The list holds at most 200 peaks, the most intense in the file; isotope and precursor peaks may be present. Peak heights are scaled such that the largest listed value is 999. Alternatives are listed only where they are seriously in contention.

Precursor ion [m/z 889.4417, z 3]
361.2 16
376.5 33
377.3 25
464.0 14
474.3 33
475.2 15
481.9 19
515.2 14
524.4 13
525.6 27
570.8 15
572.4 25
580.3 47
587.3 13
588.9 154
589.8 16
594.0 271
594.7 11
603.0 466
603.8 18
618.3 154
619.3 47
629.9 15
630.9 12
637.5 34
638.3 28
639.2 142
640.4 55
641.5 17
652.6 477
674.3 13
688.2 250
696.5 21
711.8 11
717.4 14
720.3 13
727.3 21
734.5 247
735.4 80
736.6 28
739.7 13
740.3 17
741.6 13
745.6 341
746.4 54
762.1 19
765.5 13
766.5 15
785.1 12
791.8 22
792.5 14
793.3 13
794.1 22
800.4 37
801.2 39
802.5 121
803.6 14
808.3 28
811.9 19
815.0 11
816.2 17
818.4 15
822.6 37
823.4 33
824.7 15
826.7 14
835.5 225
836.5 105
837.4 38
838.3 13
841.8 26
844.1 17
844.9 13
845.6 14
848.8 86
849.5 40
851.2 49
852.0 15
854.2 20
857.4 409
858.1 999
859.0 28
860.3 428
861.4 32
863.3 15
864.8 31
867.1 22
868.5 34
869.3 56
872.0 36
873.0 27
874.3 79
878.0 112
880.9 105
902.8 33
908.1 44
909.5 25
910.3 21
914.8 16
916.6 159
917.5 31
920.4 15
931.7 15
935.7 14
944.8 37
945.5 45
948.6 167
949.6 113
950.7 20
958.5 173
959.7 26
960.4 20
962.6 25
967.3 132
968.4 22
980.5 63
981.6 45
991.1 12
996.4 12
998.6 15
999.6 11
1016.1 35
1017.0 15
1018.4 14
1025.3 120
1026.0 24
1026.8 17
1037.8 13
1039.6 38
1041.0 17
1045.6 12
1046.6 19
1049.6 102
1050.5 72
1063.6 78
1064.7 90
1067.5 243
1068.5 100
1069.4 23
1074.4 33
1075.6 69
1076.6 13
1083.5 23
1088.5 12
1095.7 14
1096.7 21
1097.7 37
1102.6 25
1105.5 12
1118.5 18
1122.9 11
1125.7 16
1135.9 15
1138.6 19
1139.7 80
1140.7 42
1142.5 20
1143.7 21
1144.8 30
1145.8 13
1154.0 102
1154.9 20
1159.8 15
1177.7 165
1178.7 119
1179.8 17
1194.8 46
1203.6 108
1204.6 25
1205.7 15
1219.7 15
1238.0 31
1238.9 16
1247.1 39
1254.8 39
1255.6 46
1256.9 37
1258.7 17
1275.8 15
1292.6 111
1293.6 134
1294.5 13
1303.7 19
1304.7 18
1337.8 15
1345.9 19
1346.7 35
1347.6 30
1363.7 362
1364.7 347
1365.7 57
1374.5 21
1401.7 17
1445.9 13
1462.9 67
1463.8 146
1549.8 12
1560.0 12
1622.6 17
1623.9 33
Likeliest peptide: [TMT6plex]-LC[Carbamidomethyl]DFGSASHVADNDITPYLVSR
Match probability: 0.99
Theoretical neutral mass: 2665.3009 Da
Precursor error: +0.9 ppm
Intensity explained: 47%
Bond coverage: 16 of 21
Source protein: Serine/threonine-protein kinase PRP4 homolog (PRP4K, Q13523)
Location: 832-853
Stretches of unproven order: L1-D3, F4-G5, L19-V20, S21-R22
Peak assignments:
mz,ion
652.6,b10++
603.0,b9++
860.3,b14++
1363.7,y12
1364.7,y12 M+1
745.6,b12++
688.2,b11++
734.5,y6
1067.5,b8
835.5,y7
948.6,y8
1177.7,y10
916.6,b15++
618.3,b3
967.3,b16++
802.5,b13++
1025.3,y19++
1178.7,y10 M+1
949.6,y8 M+1
1292.6,y11
1203.6,b20++
836.5,y7 M+1
1049.6,b8-H2O
1068.5,b8 M+1
735.4,y6 M+1
1063.6,y9
1050.5,b8-H2O M+1
1462.9,y13
980.5,b7
981.6,b7 M+1
800.4,y14++
822.6,b5
637.5,y5
474.3,y4
909.5,b6

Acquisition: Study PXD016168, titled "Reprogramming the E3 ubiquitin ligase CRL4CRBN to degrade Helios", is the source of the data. Organism of origin: Homo sapiens. Sample details: run type: fraction series; strain: Jurkat; material: cells; health: T-cell acute lymphoblastic leukemia cell line; time: 4 hours; tmt channels: vehicle (DMSO) x3, ALV1 1 µM, ALV2 1 µM; fraction: 24. Protease for the digest: trypsin. The spectra come from Orbitrap Fusion Lumos, and fragmentation was by CID. Fragment tolerance: 0.5 m/z.